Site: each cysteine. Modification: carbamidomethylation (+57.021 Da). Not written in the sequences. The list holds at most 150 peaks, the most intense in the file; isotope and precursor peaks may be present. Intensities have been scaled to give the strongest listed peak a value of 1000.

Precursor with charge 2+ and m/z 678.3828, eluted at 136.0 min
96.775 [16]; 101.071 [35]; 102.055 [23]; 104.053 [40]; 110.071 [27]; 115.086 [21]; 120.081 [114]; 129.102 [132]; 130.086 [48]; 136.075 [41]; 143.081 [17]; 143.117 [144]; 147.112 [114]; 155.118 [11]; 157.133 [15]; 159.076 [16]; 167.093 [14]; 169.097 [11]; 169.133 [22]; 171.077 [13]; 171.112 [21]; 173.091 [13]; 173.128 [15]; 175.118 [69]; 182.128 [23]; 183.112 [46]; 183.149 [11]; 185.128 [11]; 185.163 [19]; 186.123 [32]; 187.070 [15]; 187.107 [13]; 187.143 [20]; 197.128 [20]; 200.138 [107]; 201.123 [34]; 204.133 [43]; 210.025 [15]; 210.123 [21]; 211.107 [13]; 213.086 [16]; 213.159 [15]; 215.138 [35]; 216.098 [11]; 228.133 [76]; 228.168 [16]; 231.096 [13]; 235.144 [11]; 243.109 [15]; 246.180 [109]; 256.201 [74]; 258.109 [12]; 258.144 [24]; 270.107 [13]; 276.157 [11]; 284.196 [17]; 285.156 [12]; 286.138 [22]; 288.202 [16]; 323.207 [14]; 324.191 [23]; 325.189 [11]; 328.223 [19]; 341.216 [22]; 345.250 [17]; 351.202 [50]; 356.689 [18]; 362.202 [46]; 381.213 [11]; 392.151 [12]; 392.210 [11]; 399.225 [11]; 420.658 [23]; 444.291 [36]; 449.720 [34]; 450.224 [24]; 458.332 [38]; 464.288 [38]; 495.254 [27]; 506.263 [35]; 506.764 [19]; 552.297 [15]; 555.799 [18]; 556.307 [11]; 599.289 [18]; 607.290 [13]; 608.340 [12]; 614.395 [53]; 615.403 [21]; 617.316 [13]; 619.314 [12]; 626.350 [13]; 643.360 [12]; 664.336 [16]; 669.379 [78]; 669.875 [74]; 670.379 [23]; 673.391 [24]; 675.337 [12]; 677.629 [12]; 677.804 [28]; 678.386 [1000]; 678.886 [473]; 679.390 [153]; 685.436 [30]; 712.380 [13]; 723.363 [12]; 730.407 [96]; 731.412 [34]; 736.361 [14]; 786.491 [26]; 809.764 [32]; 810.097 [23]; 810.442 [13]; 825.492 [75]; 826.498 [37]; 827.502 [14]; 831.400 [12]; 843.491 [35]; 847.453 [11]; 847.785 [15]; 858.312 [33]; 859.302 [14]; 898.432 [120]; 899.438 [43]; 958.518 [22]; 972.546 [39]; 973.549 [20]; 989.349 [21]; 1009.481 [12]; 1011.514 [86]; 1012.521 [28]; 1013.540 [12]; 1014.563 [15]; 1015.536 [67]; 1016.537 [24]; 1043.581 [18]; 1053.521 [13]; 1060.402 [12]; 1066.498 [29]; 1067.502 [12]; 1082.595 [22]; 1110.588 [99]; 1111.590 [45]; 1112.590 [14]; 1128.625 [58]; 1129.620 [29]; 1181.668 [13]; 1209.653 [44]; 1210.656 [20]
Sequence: RAQNELADLVVK (prob. 0.99)
Observed mass: 1354.751 Da
Interpreted peaks: precursor++ 678.386, precursor++ iso1 678.886, precursor++ iso2 679.390, y1-H2O 129.102, b8 898.432, y1 147.112, y2 246.180, b10 1110.588, b9 1011.514, precursor-H2O++ 669.379, precursor-H2O++ iso1 669.875, y10 1128.625, y1-NH3 130.086, b10 iso1 1111.590, b11 1209.653, b8 iso1 899.438, y4 458.332, Imm-Q 101.071, b9++ 506.263, b8++ 449.720, y10 iso1 1129.620, b9 iso1 1012.521, b8++ iso1 450.224, precursor-H2O++ iso2 670.379, Imm-E 102.055, a10 1082.595, b11 iso1 1210.656, y3-NH3 328.223, b9++ iso1 506.764, b10++ 555.799, b5 599.289, b6++ 356.689, y3 345.250, y2-H2O 228.168, b10 iso2 1112.590, a11 1181.668, b7++ 392.210, int. ADLV 399.225

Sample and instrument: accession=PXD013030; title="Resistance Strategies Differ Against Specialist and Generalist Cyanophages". Proteins were subjected to digestion with trypsin. Note that the data were acquired on Q Exactive with HCD fragmentation.